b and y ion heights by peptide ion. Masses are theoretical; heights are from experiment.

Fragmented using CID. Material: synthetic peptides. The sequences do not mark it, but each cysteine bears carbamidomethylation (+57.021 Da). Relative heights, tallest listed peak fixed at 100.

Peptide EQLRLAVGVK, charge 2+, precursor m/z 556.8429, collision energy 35
#1 246.181,6 y2
#2 258.108,3 b2
#3 303.203,41 y3
#4 371.193,11 b3
#5 402.271,19 y4
#6 428.292,4 y8²⁺
#7 434.256,10 b8²⁺
#8 473.308,12 y5
#9 483.790,16 b9²⁺
#10 492.322,59 y9²⁺
#11 527.294,16 b4
#12 586.392,10 y6
#13 640.378,7 b5
#14 711.415,32 b6
#15 742.493,9 y7
#16 810.483,66 b7
#17 855.577,15 y8
#18 867.505,55 b8
#19 966.573,100 b9
#20 983.636,4 y9

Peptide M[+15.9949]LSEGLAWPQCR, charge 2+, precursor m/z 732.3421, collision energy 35
#1 261.127,2 b2
#2 463.208,1 y3
#3 477.201,1 b4
#4 560.261,100 y4
#5 602.282,1 y10²⁺
#6 647.307,6 b6
#7 718.344,18 b7
#8 746.340,41 y5
#9 817.377,20 y6
#10 904.423,54 b8
#11 930.461,2 y7
#12 987.483,7 y8
#13 1001.476,1 b9
#14 1116.526,4 y9
#15 1129.535,1 b10
#16 1203.557,7 y10
#17 1289.565,2 b11

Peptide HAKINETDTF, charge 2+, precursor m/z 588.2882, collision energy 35
#1 209.103,11 b2
#2 267.134,20 y2
#3 337.198,3 b3
#4 382.161,3 y3
#5 397.711,9 b7²⁺
#6 450.282,6 b4
#7 455.225,54 b8²⁺
#8 483.209,23 y4
#9 484.240,26 y8²⁺
#10 505.749,100 b9²⁺
#11 519.759,3 y9²⁺
#12 564.325,20 b5
#13 693.368,20 b6
#14 726.294,3 y6
#15 794.416,14 b7
#16 839.378,6 y7
#17 909.442,26 b8
#18 967.473,17 y8
#19 1010.490,9 b9
#20 1038.510,6 y9

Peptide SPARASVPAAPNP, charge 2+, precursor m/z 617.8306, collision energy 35
#1 230.114,41 y2
#2 327.166,3 y3
#3 398.203,15 y4
#4 454.751,1 b10²⁺
#5 469.241,75 y5
#6 503.277,19 b11²⁺
#7 525.788,15 y11²⁺
#8 560.299,7 b12²⁺
#9 566.293,3 y6
#10 574.315,3 y12²⁺
#11 669.368,4 b7
#12 766.421,100 b8
#13 908.495,4 b10
#14 1005.548,86 b11
#15 1050.569,6 y11
#16 1119.591,1 b12

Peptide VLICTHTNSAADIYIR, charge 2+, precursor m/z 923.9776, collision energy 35
#1 451.266,38 y3
#2 470.239,21 b8²⁺
#3 486.274,7 b4
#4 511.767,7 y9²⁺
#5 513.755,10 b9²⁺
#6 564.350,100 y4
#7 587.322,3 b5
#8 630.820,10 y11²⁺
#9 642.306,7 b12²⁺
#10 679.377,34 y5
#11 681.344,28 y12²⁺
#12 724.381,31 b6
#13 750.414,31 y6
#14 761.359,76 y13²⁺
#15 780.380,17 b14²⁺
#16 817.901,66 y14²⁺
#17 821.452,41 y7
#18 825.429,38 b7
#19 836.922,7 b15²⁺
#20 874.443,55 y15²⁺
#21 908.484,45 y8
#22 939.472,10 b8
#23 1022.527,72 y9
#24 1026.504,14 b9
#25 1097.541,14 b10
#26 1123.574,97 y10
#27 1168.578,24 b11
#28 1260.633,55 y11
#29 1283.605,48 b12
#30 1361.681,28 y12
#31 1396.689,21 b13
#32 1521.711,24 y13
#33 1634.796,3 y14
#34 1672.836,21 b15

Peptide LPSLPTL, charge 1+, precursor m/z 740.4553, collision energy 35
#1 211.144,2 b2
#2 233.150,5 y2
#3 298.176,34 b3
#4 330.202,100 y3
#5 411.260,65 b4
#6 443.286,16 y4
#7 508.313,6 b5
#8 530.318,1 y5
#9 609.361,29 b6
#10 627.371,30 y6

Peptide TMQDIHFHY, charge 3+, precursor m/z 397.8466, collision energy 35
#1 182.081,4 y1
#2 233.095,11 b2
#3 302.137,4 y4²⁺
#4 358.679,60 y5²⁺
#5 416.193,4 y6²⁺
#6 466.208,3 y3
#7 476.181,12 b4
#8 480.222,100 y7²⁺
#9 505.729,6 b8²⁺
#10 545.742,40 y8²⁺
#11 603.267,2 y4

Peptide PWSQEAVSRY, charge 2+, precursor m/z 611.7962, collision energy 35
#1 284.139,46 b2
#2 338.182,5 y2
#3 371.171,9 b3
#4 425.214,31 y3
#5 426.714,8 y7²⁺
#6 499.230,7 b4
#7 521.259,49 b9²⁺
#8 524.283,19 y4
#9 563.270,3 y9²⁺
#10 595.320,34 y5
#11 628.273,8 b5
#12 699.310,7 b6
#13 724.362,23 y6
#14 798.378,7 b7
#15 852.421,17 y7
#16 885.410,1 b8
#17 939.453,100 y8
#18 1041.511,3 b9
#19 1125.532,9 y9

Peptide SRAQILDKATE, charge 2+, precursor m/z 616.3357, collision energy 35
#1 244.140,11 b2
#2 249.108,23 y2
#3 315.178,14 b3
#4 320.145,9 y3
#5 338.679,3 y6²⁺
#6 443.236,26 b4
#7 448.240,40 y4
#8 456.767,9 b8²⁺
#9 459.251,6 y8²⁺
#10 492.285,100 b9²⁺
#11 494.769,3 y9²⁺
#12 542.809,60 b10²⁺
#13 556.320,51 b5
#14 563.267,31 y5
#15 572.820,11 y10²⁺
#16 669.404,91 b6
#17 676.351,14 y6
#18 784.431,91 b7
#19 789.435,6 y7
#20 912.526,49 b8
#21 983.563,26 b9
#22 988.531,6 y9

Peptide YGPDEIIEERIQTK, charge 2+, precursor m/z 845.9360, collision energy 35
#1 248.160,4 y2
#2 376.219,7 y3
#3 433.172,17 b4
#4 489.303,9 y4
#5 508.790,2 y8²⁺
#6 562.214,12 b5
#7 565.332,3 y9²⁺
#8 601.788,5 b10²⁺
#9 629.854,45 y10²⁺
#10 645.404,38 y5
#11 658.330,6 b11²⁺
#12 675.298,14 b6
#13 687.367,4 y11²⁺
#14 722.359,8 b12²⁺
#15 735.894,98 y12²⁺
#16 764.404,35 y13²⁺
#17 772.883,14 b13²⁺
#18 774.447,60 y6
#19 788.383,13 b7
#20 903.489,73 y7
#21 917.425,11 b8
#22 1016.573,100 y8
#23 1046.468,9 b9
#24 1129.658,52 y9
#25 1202.569,18 b10
#26 1258.700,30 y10
#27 1315.653,28 b11
#28 1373.727,6 y11
#29 1443.711,27 b12
#30 1527.801,2 y13
#31 1544.759,4 b13

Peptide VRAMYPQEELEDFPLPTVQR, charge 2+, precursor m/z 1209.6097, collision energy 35
#1 600.346,4 y5
#2 621.318,2 b5
#3 713.430,1 y6
#4 810.483,6 y7
#5 846.429,1 b7
#6 957.552,100 y8
#7 958.467,30 b16²⁺
#8 975.472,6 b8
#9 1072.579,6 y9
#10 1104.514,5 b9
#11 1314.705,5 y11
#12 1346.641,6 b11
#13 1443.748,5 y12
#14 1461.668,94 b12
#15 1572.790,1 y13
#16 1608.736,4 b13
#17 1797.902,6 y15
#18 1818.873,5 b15

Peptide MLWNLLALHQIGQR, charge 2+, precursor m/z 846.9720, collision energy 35
#1 303.178,2 y2
#2 360.199,16 y3
#3 431.211,2 b3
#4 473.283,21 y4
#5 518.307,2 y9²⁺
#6 545.254,8 b4
#7 546.805,2 b9²⁺
#8 574.849,2 y10²⁺
#9 601.342,35 y5
#10 631.870,11 y11²⁺
#11 658.338,17 b5
#12 667.376,1 b11²⁺
#13 695.887,2 b12²⁺
#14 724.910,29 y12²⁺
#15 738.401,100 y6
#16 771.422,11 b6
#17 781.452,9 y13²⁺
#18 851.485,19 y7
#19 922.522,86 y8
#20 955.543,12 b8
#21 1035.606,59 y9
#22 1092.602,21 b9
#23 1148.690,14 y10
#24 1220.661,18 b10
#25 1262.733,10 y11
#26 1333.745,21 b11
#27 1390.766,3 b12
#28 1448.812,2 y12
#29 1518.825,7 b13

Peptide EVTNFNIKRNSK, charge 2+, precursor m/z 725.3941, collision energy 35
#1 234.145,7 y2
#2 330.166,11 b3
#3 348.188,7 y3
#4 504.289,54 y4
#5 560.815,29 y9²⁺
#6 591.277,7 b5
#7 608.825,18 b10²⁺
#8 611.339,71 y10²⁺
#9 632.384,25 y5
#10 652.341,100 b11²⁺
#11 705.320,4 b6
#12 745.468,11 y6
#13 818.404,11 b7
#14 859.511,25 y7
#15 1006.579,14 y8
#16 1102.600,11 b9
#17 1120.622,11 y9
#18 1216.643,4 b10
#19 1221.670,7 y10

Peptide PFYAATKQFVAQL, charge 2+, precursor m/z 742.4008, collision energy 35
#1 245.128,6 b2
#2 260.160,6 y2
#3 331.198,6 y3
#4 408.192,16 b3
#5 430.266,1 y4
#6 454.237,6 b8²⁺
#7 479.229,14 b4
#8 503.290,3 y9²⁺
#9 527.771,6 b9²⁺
#10 538.809,6 y10²⁺
#11 550.266,17 b5
#12 577.334,22 y5
#13 612.824,12 b11²⁺
#14 620.340,4 y11²⁺
#15 651.314,29 b6
#16 676.854,100 b12²⁺
#17 693.874,14 y12²⁺
#18 705.393,29 y6
#19 779.409,14 b7
#20 833.488,13 y7
#21 907.467,13 b8
#22 934.536,23 y8
#23 1005.573,23 y9
#24 1054.536,14 b9
#25 1076.610,29 y10
#26 1153.604,58 b10
#27 1224.641,33 b11
#28 1239.673,17 y11
#29 1352.700,1 b12
#30 1386.742,4 y12